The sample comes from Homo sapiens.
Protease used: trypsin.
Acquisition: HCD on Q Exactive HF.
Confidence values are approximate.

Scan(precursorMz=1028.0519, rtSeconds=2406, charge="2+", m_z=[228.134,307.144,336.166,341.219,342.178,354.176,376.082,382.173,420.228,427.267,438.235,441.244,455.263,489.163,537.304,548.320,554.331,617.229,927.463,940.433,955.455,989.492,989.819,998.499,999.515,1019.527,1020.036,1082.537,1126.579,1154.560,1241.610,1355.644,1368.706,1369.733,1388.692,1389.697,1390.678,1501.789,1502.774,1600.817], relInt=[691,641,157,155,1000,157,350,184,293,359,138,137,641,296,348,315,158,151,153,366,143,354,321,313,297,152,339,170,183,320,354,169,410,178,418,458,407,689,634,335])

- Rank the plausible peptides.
  LNNLVLFDKATYDKLC(cam)K
Match confidence: very high

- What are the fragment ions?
  307.144 = y2, 420.228 = y3, 548.320 = y4, 927.463 = y7, 998.499 = y8, 1241.610 = y10, 1388.692 = y11, 1501.789 = y12, 228.134 = b2, 342.178 = b3, 455.263 = b4, 554.331 = b5, 438.235 = b4-NH3, 537.304 = b5-NH3, 427.267 = a4, 441.244 = NNLV internal, 1389.697 = y11+i